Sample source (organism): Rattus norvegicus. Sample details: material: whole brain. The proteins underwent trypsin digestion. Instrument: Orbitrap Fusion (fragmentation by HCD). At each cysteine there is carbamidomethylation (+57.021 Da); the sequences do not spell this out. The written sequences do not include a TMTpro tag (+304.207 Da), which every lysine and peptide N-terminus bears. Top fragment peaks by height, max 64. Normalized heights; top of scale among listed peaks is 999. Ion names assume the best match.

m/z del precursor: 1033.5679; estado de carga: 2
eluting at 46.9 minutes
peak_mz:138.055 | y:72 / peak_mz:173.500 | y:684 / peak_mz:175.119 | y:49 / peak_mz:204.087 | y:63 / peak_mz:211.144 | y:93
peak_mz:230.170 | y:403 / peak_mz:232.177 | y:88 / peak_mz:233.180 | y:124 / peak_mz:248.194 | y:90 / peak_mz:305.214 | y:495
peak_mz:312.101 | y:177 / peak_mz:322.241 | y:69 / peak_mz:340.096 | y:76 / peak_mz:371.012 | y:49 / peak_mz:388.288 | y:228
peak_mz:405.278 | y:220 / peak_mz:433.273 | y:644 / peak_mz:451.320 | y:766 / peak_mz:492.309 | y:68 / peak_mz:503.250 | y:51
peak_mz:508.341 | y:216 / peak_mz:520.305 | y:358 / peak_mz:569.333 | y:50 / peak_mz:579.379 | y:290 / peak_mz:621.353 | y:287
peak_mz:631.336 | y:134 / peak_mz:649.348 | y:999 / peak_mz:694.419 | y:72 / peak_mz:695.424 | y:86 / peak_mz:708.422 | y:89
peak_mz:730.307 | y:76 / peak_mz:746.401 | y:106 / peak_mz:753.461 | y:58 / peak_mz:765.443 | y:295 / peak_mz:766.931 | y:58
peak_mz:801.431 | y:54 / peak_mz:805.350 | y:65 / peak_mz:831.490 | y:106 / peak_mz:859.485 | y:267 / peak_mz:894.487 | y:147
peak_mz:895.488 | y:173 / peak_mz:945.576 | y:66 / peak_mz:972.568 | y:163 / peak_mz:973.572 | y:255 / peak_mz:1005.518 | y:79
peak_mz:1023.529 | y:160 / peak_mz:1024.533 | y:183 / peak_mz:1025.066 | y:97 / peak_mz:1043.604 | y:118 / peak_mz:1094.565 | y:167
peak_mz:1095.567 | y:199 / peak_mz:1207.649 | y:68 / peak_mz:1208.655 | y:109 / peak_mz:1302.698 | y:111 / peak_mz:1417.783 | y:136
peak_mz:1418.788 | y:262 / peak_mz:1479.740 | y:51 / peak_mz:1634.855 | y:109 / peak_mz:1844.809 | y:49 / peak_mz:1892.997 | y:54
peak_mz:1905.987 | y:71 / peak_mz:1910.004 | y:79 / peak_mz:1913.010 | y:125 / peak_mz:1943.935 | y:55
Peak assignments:
y(1) 451.320
y(2) 579.379
y(3) 708.422
y(4) 765.443
y(5) 894.487
y(6) 1023.529
y(7) 1094.565
y(8) 1207.649
y(10) 1417.783
b(1) 433.273
b(2) 520.305
b(3) 649.348
b(4) 746.401
b(5) 859.485
b(6) 972.568
b(7) 1043.604
y(6)-H2O 1005.518
b(3)-H2O 631.336
a(1) 405.278
a(2) 492.309
a(3) 621.353
a(5) 831.490
internal-PL 211.144
cleaved tag 305.214
y(6) iso1 1024.533
y(7) iso1 1095.567
Proposed peptide: QSEPLLAEEGEQK (prob. 99%)
Chemical formula: C77[13C]14H150N18[15N]4O31; Precursor error: +1.2 ppm; Intensity explained: 59%; Backbone bonds with an ion: 12 of 12; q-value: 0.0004; Observed mass: 2065.121 Da; Stretches of unproven order: none